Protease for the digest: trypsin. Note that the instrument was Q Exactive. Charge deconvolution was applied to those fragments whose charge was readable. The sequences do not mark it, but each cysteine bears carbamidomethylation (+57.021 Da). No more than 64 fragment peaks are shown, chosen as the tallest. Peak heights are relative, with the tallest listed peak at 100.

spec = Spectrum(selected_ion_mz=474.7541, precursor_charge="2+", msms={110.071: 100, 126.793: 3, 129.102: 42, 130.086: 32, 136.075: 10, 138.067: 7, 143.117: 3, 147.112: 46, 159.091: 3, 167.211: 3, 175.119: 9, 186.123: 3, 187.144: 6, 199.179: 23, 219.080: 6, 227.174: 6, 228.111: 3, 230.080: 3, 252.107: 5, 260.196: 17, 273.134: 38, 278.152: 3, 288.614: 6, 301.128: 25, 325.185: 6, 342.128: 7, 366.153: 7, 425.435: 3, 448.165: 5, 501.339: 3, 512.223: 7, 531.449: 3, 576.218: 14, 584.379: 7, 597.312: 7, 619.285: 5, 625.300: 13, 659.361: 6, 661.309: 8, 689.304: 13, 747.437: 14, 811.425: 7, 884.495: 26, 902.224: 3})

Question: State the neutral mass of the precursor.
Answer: M = (m/z − 1.00728) × 2 = 947.494 Da.

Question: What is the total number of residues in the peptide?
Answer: Its length is 8 residues.

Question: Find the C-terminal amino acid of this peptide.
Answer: Lysine (K)

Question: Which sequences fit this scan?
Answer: HYM[Oxidation]AGILK, probability 0.99

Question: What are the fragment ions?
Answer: 110.07: H immonium, 129.10: y1-H2O, 130.09: y1-NH3, 136.08: Y immonium, 147.11: y1, 199.18: internal IL-CO, 219.08: internal M[Oxidation]A, 227.17: internal IL, 260.20: y2, 273.13: a2, 288.61: b5++, 301.13: b2, 448.17: b3, 501.34: y5, 512.22: b5-CH4SO, 576.22: b5, 584.38: y6-CH4SO, 661.31: a6, 689.30: b6, 747.44: y7-CH4SO

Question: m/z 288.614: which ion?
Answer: The ion b5++ gives the peak at m/z 288.614; it corresponds to the first 5 residues (HYMAG), charge 2+.